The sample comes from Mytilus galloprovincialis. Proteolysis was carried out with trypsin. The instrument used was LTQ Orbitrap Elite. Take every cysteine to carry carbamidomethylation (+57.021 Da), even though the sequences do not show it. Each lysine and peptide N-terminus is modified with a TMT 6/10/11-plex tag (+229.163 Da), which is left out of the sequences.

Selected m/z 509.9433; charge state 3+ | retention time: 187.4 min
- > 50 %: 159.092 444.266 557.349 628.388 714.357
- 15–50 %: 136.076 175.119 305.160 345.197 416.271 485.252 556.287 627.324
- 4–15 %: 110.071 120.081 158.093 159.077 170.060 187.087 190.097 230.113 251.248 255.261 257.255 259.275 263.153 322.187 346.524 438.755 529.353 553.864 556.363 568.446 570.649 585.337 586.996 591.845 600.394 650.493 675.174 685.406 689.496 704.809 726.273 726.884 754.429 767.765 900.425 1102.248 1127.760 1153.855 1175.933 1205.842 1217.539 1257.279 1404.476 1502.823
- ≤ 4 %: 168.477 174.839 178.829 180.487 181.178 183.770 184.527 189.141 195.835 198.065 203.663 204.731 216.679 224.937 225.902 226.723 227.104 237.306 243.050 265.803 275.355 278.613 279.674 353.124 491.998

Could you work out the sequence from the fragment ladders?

Given a precursor m/z of 509.9433 and a charge of 3+, the neutral mass equals 1526.808 Da.

y series, C-terminal end first, starting from the mass of water plus a proton (19.018):
y1 175.119: +156.101 = R
y2 322.187: +147.068 = F
y3 485.252: +163.065 = Y
y4 556.287: +71.035 = A
y5 627.324: +71.037 = A
y6 714.357: +87.033 = S
Step from the last y ion to MH+: 813.46 = a gap, not read here

b-ion series, N-terminus onward, starting at 1.007 (a proton):
b1 345.197: +344.190 = D with the terminal +229.16
b2 444.266: +99.069 = V
b3 557.349: +113.083 = L/I
b4 628.388: +71.039 = A

Across the two ladders, b 628.388 to the complement of y 714.357: 186.08 = W

Peptide: DVLAWSAAYFR | calculated mass: 1526.808 Da. These steps cannot tell L from I.

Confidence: high
Labelled peaks: 175.119 -> y1 +R, 322.187 -> y2 +F, 485.252 -> y3 +Y, 556.287 -> y4 +A, 627.324 -> y5 +A, 714.357 -> y6 +S, 345.197 -> b1 +D, 444.266 -> b2 +V, 557.349 -> b3 +L, 628.388 -> b4 +A, 158.093 -> y1-NH3, 305.160 -> y2-NH3, 416.271 -> a2, 529.353 -> a3, 600.394 -> a4, 159.077 -> SA internal, 230.113 -> SAA internal, 120.081 -> imm F, 136.076 -> imm Y, 159.092 -> imm W